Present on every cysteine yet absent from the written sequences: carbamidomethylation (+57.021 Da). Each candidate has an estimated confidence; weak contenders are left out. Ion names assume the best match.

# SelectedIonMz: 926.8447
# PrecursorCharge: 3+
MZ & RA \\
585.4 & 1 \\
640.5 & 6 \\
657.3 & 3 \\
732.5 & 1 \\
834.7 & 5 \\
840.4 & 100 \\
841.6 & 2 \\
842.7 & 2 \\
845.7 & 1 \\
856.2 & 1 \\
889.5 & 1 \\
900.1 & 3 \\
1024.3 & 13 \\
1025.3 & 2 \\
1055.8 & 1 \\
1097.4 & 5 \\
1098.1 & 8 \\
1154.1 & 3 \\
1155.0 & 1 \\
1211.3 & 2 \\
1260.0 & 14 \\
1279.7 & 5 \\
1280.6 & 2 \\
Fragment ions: 1279.7: y12, 640.5: y12++, 1024.3: y20++, 1097.4: y21++, 1154.1: y22++, 1211.3: y23++, 840.4: y24+++, 585.4: b5, 1260.0: y24++ or b24++, 1280.6: y12 13C
Peptide: LFPNLFGQPSVSLVPSPEPASTRPLK (weak, 60%); else none of these (weak, 40%)

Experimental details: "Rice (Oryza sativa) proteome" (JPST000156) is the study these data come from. The sample derives from Oryza sativa. Digestion was done with trypsin. Acquisition instrument: LTQ Orbitrap. Fragments were measured at unit resolution, so match them within 0.5 m/z.